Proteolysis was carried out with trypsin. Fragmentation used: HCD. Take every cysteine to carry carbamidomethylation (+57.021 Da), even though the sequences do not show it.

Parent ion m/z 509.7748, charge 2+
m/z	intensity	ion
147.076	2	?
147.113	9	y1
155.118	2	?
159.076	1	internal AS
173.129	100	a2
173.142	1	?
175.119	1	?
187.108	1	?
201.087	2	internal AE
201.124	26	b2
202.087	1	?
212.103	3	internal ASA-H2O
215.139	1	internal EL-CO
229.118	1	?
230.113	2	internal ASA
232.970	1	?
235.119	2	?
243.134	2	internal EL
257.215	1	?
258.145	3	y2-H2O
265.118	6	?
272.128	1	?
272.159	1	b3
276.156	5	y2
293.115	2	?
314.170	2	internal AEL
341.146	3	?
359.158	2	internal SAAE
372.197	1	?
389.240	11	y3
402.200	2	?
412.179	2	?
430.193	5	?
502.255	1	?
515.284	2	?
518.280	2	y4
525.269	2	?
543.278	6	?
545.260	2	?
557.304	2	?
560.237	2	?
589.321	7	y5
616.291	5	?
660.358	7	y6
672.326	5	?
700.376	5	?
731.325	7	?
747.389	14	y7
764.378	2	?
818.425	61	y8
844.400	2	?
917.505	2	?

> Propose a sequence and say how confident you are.
TVASAAELEK, confident, 99%